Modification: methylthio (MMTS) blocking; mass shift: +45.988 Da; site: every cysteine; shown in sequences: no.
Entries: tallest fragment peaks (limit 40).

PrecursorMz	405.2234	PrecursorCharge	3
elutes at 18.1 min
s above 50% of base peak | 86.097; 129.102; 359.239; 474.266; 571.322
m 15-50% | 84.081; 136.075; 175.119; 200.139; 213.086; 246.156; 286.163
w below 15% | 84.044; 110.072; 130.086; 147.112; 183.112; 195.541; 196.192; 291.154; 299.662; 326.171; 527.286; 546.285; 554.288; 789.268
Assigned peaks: 175.119 y1 +R, 246.156 y2 +A, 359.239 y3 +L, 474.266 y4 +D, 571.322 y5 +P, 286.163 y5(2+), 200.139 b2 +AK, 554.288 y5-NH3, 183.112 b2-NH3, 213.086 int. PD, 326.171 int. PDL, 84.081 Imm-K-NH3, 86.097 Imm-L/I
Hits:
  AKLDNTPDLAR | confident
Calculated mass: 1212.6463 Da
Error: +1.7 ppm
Backbone bonds with an ion: 6 of 10
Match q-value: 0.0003
Protein: Isocitrate dehydrogenase [NADP], mitochondrial-like (LOC103517980, A0A1S3DGG4)
Location: 49-59
Protein's organism: Diaphorina citri
Stretches of unproven order: A1-K2, L3-T6

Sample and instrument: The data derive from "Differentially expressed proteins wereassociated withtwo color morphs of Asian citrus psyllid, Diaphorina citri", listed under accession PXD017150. The specimen is from Diaphorina citri. The peptides come from proteins digested with trypsin. Instrument | Q Exactive.